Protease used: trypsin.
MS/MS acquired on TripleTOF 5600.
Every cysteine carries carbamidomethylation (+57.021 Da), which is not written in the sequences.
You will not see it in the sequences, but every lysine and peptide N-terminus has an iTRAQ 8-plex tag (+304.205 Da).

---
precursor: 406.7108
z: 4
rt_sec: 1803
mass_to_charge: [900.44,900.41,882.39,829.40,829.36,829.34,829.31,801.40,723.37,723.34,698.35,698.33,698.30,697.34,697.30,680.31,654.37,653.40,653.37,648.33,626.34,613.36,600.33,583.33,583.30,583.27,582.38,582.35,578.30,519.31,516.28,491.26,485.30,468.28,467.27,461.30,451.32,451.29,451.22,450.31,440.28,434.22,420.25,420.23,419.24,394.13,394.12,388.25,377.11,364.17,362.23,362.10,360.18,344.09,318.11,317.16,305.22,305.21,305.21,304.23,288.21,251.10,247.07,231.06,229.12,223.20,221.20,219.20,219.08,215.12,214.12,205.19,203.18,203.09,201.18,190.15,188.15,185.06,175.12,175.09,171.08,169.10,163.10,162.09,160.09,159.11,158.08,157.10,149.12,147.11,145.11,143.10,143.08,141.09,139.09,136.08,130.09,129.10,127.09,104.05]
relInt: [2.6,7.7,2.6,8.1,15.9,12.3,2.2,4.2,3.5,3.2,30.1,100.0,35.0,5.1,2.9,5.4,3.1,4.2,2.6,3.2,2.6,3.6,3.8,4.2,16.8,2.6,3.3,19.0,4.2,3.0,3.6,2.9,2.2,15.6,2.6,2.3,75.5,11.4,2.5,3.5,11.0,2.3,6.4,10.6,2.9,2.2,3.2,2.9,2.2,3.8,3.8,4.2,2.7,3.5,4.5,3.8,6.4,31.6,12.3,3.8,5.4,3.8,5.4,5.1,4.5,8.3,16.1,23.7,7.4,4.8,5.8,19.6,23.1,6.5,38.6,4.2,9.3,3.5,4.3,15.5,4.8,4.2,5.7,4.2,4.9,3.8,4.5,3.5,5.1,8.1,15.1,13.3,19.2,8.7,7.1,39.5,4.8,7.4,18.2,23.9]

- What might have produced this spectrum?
    YDDMAAAMK (very strong, 99%)

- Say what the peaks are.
  Imm-M 104.05 | Imm-Y 136.08 | int(AAA) 214.12 | whole tag 305.21 | int(DMA) 318.11 | int(DDM) 362.10 | a1 440.28 | y1 451.32 | b1 468.28 | y2 582.35 | b2 583.30 | y3 653.40 | b3-H2O 680.31 | b3 698.33 | b4 829.36 | b5-H2O 882.39 | b5 900.41

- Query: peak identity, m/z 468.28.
  m/z 468.28 is b1: the first residue (Y), charge 1+.

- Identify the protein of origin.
  14-3-3 domain-containing protein (YWHAG, A0ABI7WEA2), residues 20 to 28; it is shared, with other genes numbering 1.

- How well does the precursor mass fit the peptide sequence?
  Since the calculated m/z is 406.7137, the error works out to -7.2 ppm.